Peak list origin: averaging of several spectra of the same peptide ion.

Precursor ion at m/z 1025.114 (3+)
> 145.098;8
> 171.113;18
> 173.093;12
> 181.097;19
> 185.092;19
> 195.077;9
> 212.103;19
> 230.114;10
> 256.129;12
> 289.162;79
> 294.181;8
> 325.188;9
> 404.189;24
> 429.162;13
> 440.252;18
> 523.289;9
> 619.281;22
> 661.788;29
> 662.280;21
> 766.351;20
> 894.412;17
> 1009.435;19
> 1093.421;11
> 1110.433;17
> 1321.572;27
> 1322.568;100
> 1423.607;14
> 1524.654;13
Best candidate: ATTDSGM(+15.99)TTNNPTLQTTPTDDQFTNN(+0.98)GGR (confidence 90%)
Mods: oxidation on M7 and deamidation on N26; Intensity explained: 80%; Bond coverage: 11 of 28; From protein: Penicillin-binding protein activator LpoA (lpoA, P45464); Location: 506-534; Species: Escherichia coli; Order taken from the database: A1-T2, T3-N11, P12-Q15, P18-D20, T24-N25, G27-R29
Peak labels:
> 145.098;8 a2
> 171.113;18 unassigned
> 173.093;12 b2
> 181.097;19 unassigned
> 185.092;19 unassigned
> 195.077;9 unassigned
> 212.103;19 internal NP
> 230.114;10 internal QT
> 256.129;12 b3-H2O
> 289.162;79 y3
> 294.181;8 unassigned
> 325.188;9 unassigned
> 404.189;24 y4
> 429.162;13 internal PTDD
> 440.252;18 internal PTLQ
> 523.289;9 unassigned
> 619.281;22 y6
> 661.788;29 y12++
> 662.280;21 y12++ M+1
> 766.351;20 y7
> 894.412;17 y8
> 1009.435;19 y9
> 1093.421;11 b11-NH3
> 1110.433;17 b11
> 1321.572;27 unassigned
> 1322.568;100 y12
> 1423.607;14 y13
> 1524.654;13 y14

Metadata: Sample from Escherichia coli. Fragmentation technique: HCD.